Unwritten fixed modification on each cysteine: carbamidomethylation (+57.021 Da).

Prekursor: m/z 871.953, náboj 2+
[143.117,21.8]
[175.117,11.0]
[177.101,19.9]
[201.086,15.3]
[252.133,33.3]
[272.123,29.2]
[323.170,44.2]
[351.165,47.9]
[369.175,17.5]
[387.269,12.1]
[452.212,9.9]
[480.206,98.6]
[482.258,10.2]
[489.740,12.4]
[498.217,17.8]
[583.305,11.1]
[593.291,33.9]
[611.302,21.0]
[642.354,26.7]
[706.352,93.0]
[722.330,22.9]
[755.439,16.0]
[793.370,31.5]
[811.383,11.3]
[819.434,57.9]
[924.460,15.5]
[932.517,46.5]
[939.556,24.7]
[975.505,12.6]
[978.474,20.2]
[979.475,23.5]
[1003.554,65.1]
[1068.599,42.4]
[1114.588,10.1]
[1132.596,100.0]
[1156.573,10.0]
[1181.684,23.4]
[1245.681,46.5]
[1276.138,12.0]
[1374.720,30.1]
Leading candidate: EPAAEIEALLGM[Oxidation]DLVR (confident)
Elemental formula: C75H127N19O26S | Theoretical neutral mass: 1741.8920 Da | Matched intensity: 82% | Cleavages seen: 9 of 15 | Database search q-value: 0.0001 | From protein: Secernin-1 (SCRN1, Q12765) | Residues whose order the peaks leave open: E1-A4, G11-D13, L14-V15
Fragment matches: 175.117 = y1; 387.269 = y3; 706.352 = y6; 819.434 = y7; 932.517 = y8; 1003.554 = y9; 1132.596 = y10; 1245.681 = y11; 1374.720 = y12; 369.175 = b4; 498.217 = b5; 611.302 = b6; 811.383 = b8; 924.460 = b9; 642.354 = y6-CH4SO; 755.439 = y7-CH4SO; 939.556 = y9-CH4SO; 1068.599 = y10-CH4SO; 1114.588 = y10-H2O; 1181.684 = y11-CH4SO; 351.165 = b4-H2O; 480.206 = b5-H2O; 593.291 = b6-H2O; 722.330 = b7-H2O; 793.370 = b8-H2O; 583.305 = a6; 201.086 = AE internal; 272.123 = AAE internal; 482.258 = PAAEI internal

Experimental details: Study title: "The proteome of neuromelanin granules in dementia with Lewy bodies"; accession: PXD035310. Species sampled: Homo sapiens. The sample was digested using trypsin. Note that the data were acquired on Orbitrap Fusion Lumos with HCD fragmentation.